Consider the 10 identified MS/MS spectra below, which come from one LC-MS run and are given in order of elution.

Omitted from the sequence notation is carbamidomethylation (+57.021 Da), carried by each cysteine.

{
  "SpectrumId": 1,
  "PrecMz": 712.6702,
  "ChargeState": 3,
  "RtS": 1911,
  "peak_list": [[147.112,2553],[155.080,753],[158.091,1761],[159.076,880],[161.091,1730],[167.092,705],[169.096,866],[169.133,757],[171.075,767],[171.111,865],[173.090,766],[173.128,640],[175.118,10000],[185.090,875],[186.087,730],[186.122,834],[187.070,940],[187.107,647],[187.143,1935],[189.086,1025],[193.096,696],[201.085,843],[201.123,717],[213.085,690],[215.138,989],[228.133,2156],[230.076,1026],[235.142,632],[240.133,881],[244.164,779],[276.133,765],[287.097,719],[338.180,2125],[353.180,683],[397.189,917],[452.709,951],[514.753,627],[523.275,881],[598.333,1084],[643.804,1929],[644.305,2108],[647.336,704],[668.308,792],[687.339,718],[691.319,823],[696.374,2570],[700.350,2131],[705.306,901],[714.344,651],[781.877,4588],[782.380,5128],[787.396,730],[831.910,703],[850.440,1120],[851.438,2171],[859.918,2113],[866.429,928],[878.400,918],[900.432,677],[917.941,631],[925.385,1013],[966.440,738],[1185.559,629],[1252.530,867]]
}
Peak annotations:
* 158.091 = y1-NH3
* 161.091 = a2
* 171.075 = b2-H2O
* 175.118 = y1
* 189.086 = b2
* 287.097 = internal-NDG
* 514.753 = y8²⁺
* 643.804 = y11²⁺
* 644.305 = y11²⁺+i
* 700.350 = y12²⁺
* 781.877 = y13²⁺
* 782.380 = y13²⁺+i
* 859.918 = y15²⁺
Potential peptides: {"TSNDGVYLGSNPDLNEERR": 0.90}
PTMs: none
Molecular formula: C87H138N28O35
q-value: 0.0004
Protein match: Uncharacterized protein (PTTT1_LOCUS51080, A0A8J9X8U1)
Position in protein: 127-145
Residues the ladder does not order: T1-S2, N3-D4, G5-V6, G9-N11, P12-R18

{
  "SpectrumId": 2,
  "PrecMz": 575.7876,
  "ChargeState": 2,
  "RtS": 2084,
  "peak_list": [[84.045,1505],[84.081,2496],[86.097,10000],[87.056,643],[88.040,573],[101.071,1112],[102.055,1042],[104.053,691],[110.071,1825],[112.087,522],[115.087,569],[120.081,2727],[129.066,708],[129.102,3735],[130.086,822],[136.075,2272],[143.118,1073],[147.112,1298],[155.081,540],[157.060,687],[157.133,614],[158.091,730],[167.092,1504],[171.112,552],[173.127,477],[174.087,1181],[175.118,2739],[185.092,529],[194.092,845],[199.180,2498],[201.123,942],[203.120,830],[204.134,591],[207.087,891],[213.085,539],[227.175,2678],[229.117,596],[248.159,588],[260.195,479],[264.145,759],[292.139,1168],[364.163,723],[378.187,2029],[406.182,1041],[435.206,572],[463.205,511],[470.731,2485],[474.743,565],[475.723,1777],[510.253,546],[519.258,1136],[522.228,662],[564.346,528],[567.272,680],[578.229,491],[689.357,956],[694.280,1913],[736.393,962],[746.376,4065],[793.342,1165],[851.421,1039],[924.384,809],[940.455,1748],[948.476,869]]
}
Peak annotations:
* 84.081 = imm. K-NH3
* 86.097 = imm. L/I
* 88.040 = imm. D
* 104.053 = imm. M
* 129.102 = y1-H2O
* 130.086 = y1-NH3
* 147.112 = y1
* 199.180 = a2
* 204.134 = y2
* 227.175 = b2
* 364.163 = y3
* 435.206 = y4
* 522.228 = y5
* 567.272 = precursor-NH3²⁺
* 694.280 = y7
* 793.342 = y8
* 924.384 = y9
Potential peptides: {"LLMVGDSACGK": 0.90}
PTMs: only the fixed ones
Molecular formula: C47H83N13O16S2
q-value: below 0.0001
Protein match: Uncharacterized protein (PtRabX1, B7S3S7)
Position in protein: 23-33
Residues the ladder does not order: G5-D6

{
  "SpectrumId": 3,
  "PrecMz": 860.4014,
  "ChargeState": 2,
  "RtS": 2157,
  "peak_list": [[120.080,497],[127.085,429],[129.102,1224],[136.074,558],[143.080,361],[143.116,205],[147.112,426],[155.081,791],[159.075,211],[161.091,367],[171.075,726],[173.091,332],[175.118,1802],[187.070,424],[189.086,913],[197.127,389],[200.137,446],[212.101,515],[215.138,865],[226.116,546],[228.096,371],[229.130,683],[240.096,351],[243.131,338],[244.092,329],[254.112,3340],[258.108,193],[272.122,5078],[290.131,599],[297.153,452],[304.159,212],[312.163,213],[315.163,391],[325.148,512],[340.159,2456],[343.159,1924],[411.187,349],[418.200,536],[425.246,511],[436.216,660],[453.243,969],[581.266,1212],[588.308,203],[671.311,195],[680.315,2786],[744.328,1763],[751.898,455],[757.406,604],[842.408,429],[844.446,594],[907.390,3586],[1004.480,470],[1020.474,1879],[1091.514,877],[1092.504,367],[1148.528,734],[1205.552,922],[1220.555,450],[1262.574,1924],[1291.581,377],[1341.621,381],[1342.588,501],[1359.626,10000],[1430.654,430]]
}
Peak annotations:
* 175.118 = y1
* 215.138 = a2
* 229.130 = y2-NH3
* 243.131 = b2
* 411.187 = b4-H2O
* 757.406 = y7
* 844.446 = y8
* 1004.480 = y9
* 1091.514 = y10
* 1220.555 = y11
* 1291.581 = y12
Potential peptides: {"EIADAESCSPETLAAR": 0.90}
PTMs: only the fixed ones
Molecular formula: C69H114N20O29S
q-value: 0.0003
Protein match: GPI inositol-deacylase (PHATRDRAFT_45579, B7FY55)
Position in protein: 236-251
Residues the ladder does not order: E1-I2, A3-D4, P10-A15

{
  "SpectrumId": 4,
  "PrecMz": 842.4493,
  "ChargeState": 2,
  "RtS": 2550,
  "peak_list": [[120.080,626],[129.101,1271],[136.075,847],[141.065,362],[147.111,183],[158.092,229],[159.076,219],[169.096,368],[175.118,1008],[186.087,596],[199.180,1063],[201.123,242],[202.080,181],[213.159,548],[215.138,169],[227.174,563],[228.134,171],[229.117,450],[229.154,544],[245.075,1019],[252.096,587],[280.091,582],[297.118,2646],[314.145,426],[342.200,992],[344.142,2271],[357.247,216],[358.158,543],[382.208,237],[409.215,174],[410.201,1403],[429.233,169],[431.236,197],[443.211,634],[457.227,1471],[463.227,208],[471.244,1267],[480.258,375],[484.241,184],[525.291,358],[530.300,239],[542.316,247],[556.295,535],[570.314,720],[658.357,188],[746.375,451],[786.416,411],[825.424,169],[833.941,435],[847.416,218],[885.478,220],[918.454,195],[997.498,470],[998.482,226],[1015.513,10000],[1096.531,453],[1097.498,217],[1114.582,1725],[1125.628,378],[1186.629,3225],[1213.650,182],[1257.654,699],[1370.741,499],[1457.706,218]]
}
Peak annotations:
* 158.092 = y1-NH3
* 169.096 = internal-PA
* 175.118 = y1
* 199.180 = a2
* 201.123 = internal-ID-CO
* 202.080 = internal-SGG
* 227.174 = b2
* 229.117 = internal-ID
* 245.075 = internal-DE
* 342.200 = b3
* 344.142 = internal-DEV
* 358.158 = internal-IDE
* 443.211 = internal-DEVV
* 457.227 = internal-IDEV
* 471.244 = b4
* 542.316 = a5
* 570.314 = b5
* 746.375 = y8
* 833.941 = precursor-NH3²⁺
* 847.416 = y9
* 918.454 = y10
* 997.498 = y11-H2O
* 998.482 = y11-NH3
* 1015.513 = y11
* 1114.582 = y12
* 1213.650 = y13
* 1457.706 = y15
Potential peptides: {"LIDEVVPATSSGGPVSR": 0.99}
PTMs: none
Molecular formula: C72H122N20O26
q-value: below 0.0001
Protein match: Pirin N-terminal domain-containing protein (PTTT1_LOCUS19185, A0A8J9S529)
Position in protein: 5-21
Residues the ladder does not order: S10-S16

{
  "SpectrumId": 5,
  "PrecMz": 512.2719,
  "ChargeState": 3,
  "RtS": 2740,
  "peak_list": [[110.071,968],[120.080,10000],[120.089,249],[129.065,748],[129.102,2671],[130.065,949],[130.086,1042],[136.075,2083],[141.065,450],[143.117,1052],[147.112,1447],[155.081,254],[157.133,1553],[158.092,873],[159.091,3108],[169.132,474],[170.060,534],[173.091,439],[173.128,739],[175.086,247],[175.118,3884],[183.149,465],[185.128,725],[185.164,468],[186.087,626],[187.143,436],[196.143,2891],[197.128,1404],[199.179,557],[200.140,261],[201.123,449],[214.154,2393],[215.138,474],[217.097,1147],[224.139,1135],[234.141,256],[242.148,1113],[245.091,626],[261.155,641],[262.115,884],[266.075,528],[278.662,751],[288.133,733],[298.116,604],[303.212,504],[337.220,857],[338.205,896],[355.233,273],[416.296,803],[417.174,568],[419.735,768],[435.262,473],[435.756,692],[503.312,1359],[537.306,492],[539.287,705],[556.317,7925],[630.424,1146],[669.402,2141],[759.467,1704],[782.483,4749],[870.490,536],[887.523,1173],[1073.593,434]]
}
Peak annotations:
* 120.080 = imm. F
* 158.092 = y1-NH3
* 159.091 = imm. W
* 175.118 = y1
* 200.140 = y3-NH3²⁺
* 245.091 = b2-NH3
* 262.115 = b2
* 303.212 = y2
* 416.296 = y3
* 435.262 = y7-H2O²⁺
* 435.756 = y7-NH3²⁺
* 537.306 = y8²⁺
* 630.424 = y5
* 759.467 = y6
* 870.490 = y7-NH3
* 887.523 = y7
* 1073.593 = y8
Potential peptides: {"FNAEWQETLLKR": 0.99}
PTMs: none
Molecular formula: C70H107N19O20
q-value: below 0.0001
Protein match: Clathrin light chain (PTTT1_LOCUS8506, A0A8J9T713)
Position in protein: 99-110
Residues the ladder does not order: F1-N2, A3-E4, T8-L9

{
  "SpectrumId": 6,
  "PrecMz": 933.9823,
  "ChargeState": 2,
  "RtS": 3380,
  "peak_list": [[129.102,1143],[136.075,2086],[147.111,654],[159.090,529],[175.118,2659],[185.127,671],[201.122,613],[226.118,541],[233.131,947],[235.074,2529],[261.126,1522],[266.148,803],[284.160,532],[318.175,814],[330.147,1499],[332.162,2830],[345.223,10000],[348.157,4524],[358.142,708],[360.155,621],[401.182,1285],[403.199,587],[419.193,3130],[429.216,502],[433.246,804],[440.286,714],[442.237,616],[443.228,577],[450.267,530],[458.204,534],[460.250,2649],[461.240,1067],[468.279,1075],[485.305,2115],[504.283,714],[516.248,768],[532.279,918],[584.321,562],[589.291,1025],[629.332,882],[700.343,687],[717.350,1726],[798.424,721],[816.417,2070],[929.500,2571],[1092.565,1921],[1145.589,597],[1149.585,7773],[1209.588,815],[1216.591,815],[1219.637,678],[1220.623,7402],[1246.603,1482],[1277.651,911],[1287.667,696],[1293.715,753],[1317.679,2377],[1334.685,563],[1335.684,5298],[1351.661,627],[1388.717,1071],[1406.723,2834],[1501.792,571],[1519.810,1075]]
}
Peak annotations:
* 129.102 = y1-H2O
* 147.111 = y1
* 185.127 = b2
* 318.175 = y3
* 332.162 = b3
* 1145.589 = y11-CH4SO
* 1209.588 = y11
* 1287.667 = y13-CH4SO
* 1351.661 = y13
Potential peptides: {"LAM(+15.99)LAAAGFM(+15.99)AQELVNGK": 0.90}
PTMs: oxidation on M3 and oxidation on M10
Molecular formula: C81H135N21O25S2
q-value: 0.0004
Protein match: Uncharacterized protein (PTTT1_LOCUS39300, A0A8J9SEX7)
Position in protein: 152-169
Residues the ladder does not order: L1-A2, L4-A5, G8-V15, N16-G17

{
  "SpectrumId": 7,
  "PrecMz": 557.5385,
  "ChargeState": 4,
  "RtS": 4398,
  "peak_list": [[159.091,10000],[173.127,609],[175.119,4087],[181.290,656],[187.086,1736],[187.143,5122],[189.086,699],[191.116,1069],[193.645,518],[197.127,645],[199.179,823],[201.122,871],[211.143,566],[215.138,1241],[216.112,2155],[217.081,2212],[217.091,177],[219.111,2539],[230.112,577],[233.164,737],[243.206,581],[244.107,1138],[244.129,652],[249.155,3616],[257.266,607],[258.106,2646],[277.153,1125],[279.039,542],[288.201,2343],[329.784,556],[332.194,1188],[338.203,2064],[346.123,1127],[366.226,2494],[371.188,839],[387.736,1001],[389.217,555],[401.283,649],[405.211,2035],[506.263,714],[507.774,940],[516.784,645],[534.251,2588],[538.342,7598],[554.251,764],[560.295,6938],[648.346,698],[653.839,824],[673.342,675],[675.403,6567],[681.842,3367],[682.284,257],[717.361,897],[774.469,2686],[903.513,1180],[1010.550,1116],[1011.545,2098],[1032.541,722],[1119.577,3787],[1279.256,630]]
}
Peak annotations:
* 159.091 = imm. W
* 175.119 = y1
* 189.086 = internal-SE-CO
* 191.116 = internal-FA-CO
* 216.112 = internal-GW-CO
* 217.081 = internal-SE
* 219.111 = internal-FA
* 230.112 = internal-QE-CO
* 244.107 = internal-GW
* 249.155 = a2
* 258.106 = internal-QE
* 277.153 = b2
* 288.201 = y2
* 332.194 = internal-IFA
* 338.203 = y5²⁺
* 346.123 = internal-SEE
* 371.188 = internal-LQE
* 387.736 = y6²⁺
* 389.217 = internal-IFAG
* 401.283 = y3
* 405.211 = b3
* 507.774 = y8-H2O²⁺
* 516.784 = y8²⁺
* 534.251 = b4
* 538.342 = y4
* 560.295 = y9²⁺
* 673.342 = y11-NH3²⁺
* 675.403 = y5
* 681.842 = y11²⁺
* 717.361 = y12²⁺
* 774.469 = y6
* 903.513 = y7
* 1032.541 = y8
* 1119.577 = y9
Potential peptides: {"YLQEIFAGWSEEVHHILR": 0.99}
PTMs: none
Molecular formula: C104H151N27O28
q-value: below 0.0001
Protein match: Zeaxanthin epoxidase (ZEP3, B7FUR7)
Position in protein: 319-336
Residues the ladder does not order: Y1-L2, I5-F6, G8-W9

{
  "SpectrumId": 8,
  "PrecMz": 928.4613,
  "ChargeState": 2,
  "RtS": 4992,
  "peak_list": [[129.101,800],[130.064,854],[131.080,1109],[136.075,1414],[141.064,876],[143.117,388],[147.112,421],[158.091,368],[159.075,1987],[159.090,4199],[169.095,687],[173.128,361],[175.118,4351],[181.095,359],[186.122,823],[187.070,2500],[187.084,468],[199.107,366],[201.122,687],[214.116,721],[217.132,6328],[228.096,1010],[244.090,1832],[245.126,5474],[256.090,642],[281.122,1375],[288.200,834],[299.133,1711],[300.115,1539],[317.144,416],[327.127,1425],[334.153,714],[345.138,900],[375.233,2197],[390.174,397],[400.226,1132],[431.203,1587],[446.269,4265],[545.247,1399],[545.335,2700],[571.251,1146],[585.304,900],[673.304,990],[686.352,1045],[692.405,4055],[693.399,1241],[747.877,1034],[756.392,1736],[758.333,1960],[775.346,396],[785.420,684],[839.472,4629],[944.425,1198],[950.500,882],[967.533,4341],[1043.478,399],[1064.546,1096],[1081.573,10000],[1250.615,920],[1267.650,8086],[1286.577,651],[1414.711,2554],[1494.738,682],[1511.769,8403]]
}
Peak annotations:
* 158.091 = y1-NH3
* 159.075 = a2
* 159.090 = imm. W
* 173.128 = internal-SL-CO
* 175.118 = y1
* 181.095 = internal-TP-H2O
* 187.070 = b2
* 199.107 = internal-TP
* 201.122 = internal-SL
* 217.132 = internal-PF-CO
* 244.090 = b3
* 245.126 = internal-PF
* 288.200 = y2
* 317.144 = a4
* 327.127 = b4-H2O
* 334.153 = internal-FW
* 345.138 = b4
* 375.233 = y3
* 390.174 = internal-NQF
* 431.203 = internal-PFW
* 446.269 = y4
* 545.247 = internal-PFWN
* 545.335 = y5
* 571.251 = b6-H2O
* 673.304 = internal-PFWNQ
* 692.405 = y6
* 747.877 = y12-NH3²⁺
* 756.392 = y12²⁺
* 775.346 = b7
* 839.472 = y7
* 950.500 = y8-NH3
* 967.533 = y8
* 1064.546 = y9-NH3
* 1081.573 = y9
* 1250.615 = y10-NH3
* 1267.650 = y10
* 1414.711 = y11
* 1494.738 = y12-NH3
* 1511.769 = y12
Potential peptides: {"ADGTPFWNQFFVASLR": 0.99}
PTMs: none
Molecular formula: C88H122N22O23
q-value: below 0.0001
Protein match: PAS domain-containing protein (PTTT1_LOCUS11908, A0A8J9TH90)
Position in protein: 81-96
Residues the ladder does not order: A1-D2

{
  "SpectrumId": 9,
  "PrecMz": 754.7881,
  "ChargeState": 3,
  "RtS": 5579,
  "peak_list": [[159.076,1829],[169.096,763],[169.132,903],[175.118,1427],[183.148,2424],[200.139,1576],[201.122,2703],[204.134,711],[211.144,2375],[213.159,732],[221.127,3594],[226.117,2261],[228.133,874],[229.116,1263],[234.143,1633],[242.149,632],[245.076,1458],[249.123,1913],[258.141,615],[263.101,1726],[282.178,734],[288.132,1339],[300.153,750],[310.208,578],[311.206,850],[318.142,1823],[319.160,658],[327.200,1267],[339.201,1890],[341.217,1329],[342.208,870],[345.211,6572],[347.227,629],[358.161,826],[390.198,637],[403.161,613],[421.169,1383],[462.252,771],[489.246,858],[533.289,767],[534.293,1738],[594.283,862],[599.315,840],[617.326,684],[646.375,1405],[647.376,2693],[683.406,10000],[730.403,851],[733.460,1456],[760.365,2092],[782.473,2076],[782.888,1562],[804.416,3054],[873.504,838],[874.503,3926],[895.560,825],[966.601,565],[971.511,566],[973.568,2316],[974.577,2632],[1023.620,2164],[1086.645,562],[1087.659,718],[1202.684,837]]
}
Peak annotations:
* 221.127 = a2
* 226.117 = internal-PGA
* 242.149 = internal-IGA
* 249.123 = b2
* 282.178 = internal-LPA
* 318.142 = b3-H2O
* 327.200 = y3-H2O
* 339.201 = internal-PGAL
* 341.217 = internal-GALV
* 342.208 = y7²⁺
* 345.211 = y3
* 617.326 = b6-H2O
* 683.406 = y7
* 730.403 = b7-H2O
* 782.473 = y8
* 895.560 = y9
* 966.601 = y10
* 1023.620 = y11
Potential peptides: {"TFSLSVLPAPLIGALVPGALPTK": 0.90}
PTMs: none
Molecular formula: C108H180N24O28
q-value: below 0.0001
Protein match: Uncharacterized protein (PHATRDRAFT_44437, B7FU37)
Position in protein: 330-352
Residues the ladder does not order: T1-F2, S3-I12, P17-L20, P21-K23
Likely co-fragmented peptide: GTFDLVNILADLSK, charge 2, m/z 753.42; its peaks: b2 159.076, y2 234.143, y3 347.227, b4 421.169, y4 462.252, y5 533.289, y6 646.375, y8 873.504

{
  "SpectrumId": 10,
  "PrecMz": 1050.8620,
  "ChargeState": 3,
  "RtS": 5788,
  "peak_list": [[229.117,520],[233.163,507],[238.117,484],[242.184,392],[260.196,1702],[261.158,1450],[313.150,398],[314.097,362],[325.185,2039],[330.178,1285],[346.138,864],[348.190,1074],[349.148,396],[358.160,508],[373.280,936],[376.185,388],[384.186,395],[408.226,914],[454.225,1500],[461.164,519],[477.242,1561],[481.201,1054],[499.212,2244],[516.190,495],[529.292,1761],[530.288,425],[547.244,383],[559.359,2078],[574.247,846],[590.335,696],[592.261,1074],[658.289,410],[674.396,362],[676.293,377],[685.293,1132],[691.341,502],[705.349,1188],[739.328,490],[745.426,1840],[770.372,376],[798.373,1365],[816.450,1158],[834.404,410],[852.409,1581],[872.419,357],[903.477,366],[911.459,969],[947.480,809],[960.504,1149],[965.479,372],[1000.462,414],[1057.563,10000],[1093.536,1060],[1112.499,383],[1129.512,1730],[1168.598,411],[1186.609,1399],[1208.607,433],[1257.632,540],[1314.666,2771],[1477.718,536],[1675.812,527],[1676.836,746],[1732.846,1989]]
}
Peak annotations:
* 229.117 = b2
* 233.163 = internal-FL-CO
* 242.184 = y2-H2O
* 260.196 = y2
* 261.158 = internal-FL
* 313.150 = internal-PGSA
* 325.185 = internal-LPN
* 330.178 = internal-SFL-H2O
* 348.190 = internal-SFL
* 358.160 = b3
* 373.280 = y3
* 384.186 = internal-PGSAA
* 408.226 = internal-FLF
* 454.225 = internal-PNLE
* 499.212 = internal-PGSAAD
* 529.292 = y10²⁺
* 559.359 = y4
* 574.247 = b5-H2O
* 592.261 = b5
* 674.396 = y5
* 705.349 = b6
* 745.426 = y6
* 816.450 = y7
* 834.404 = b7-H2O
* 852.409 = b7
* 903.477 = y8
* 947.480 = b8-H2O
* 960.504 = y9
* 965.479 = b8
* 1057.563 = y10
* 1093.536 = y21²⁺
* 1168.598 = y11-H2O
* 1186.609 = y11
* 1257.632 = y12
* 1314.666 = y13
* 1477.718 = y14
* 1675.812 = y16
* 1732.846 = y17
Potential peptides: {"LDESFLFLPNLEGPTYGAEPGSAADWILK": 0.99}
PTMs: none
Molecular formula: C147H216N32O45
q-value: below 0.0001
Protein match: Membrane insertase YidC/Oxa/ALB C-terminal domain-containing protein (PTTT1_LOCUS26749, A0A8J9X7K6)
Position in protein: 220-248
Residues the ladder does not order: L1-D2, S4-F5, P9-E12, P14-T15, L28-K29

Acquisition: The sample under study is from Phaeodactylum tricornutum. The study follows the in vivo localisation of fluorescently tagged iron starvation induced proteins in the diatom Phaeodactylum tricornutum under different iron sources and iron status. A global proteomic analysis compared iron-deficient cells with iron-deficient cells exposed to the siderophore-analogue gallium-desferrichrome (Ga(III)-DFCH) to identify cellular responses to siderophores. Experimental condition: material: cells. Digest: trypsin. The mass spectrometer was Q Exactive Plus.